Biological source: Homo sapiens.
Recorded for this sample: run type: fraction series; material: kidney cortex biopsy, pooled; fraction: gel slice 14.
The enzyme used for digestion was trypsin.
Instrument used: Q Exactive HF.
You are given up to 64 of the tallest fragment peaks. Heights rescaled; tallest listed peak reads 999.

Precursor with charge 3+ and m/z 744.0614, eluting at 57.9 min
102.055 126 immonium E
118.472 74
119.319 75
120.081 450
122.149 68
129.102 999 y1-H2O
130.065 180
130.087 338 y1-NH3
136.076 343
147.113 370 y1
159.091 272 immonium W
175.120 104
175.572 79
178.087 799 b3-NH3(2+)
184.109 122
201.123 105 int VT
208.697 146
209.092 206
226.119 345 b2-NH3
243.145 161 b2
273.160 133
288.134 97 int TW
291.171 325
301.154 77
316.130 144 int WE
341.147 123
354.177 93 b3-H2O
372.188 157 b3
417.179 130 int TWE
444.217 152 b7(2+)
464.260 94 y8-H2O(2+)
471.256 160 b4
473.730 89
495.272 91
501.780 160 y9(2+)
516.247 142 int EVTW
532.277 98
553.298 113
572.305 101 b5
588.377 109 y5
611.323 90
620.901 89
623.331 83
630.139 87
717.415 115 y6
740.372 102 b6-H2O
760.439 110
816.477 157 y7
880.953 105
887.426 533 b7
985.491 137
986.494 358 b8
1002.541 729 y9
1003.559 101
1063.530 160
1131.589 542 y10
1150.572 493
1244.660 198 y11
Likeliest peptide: NKEVTWEVLEGEVEKEALK
Confidence in the match: 0.99
Other candidates: n/a
Chemical formula: C99H160N24O34
Precursor error: +4.3 ppm
From protein: Lupus La protein (SSB, P05455)
Taxon: Homo sapiens
Observed mass: 2229.162 Da
Order not shown by the fragments: N1-K2, W6-E7, G11-E12, K15-L18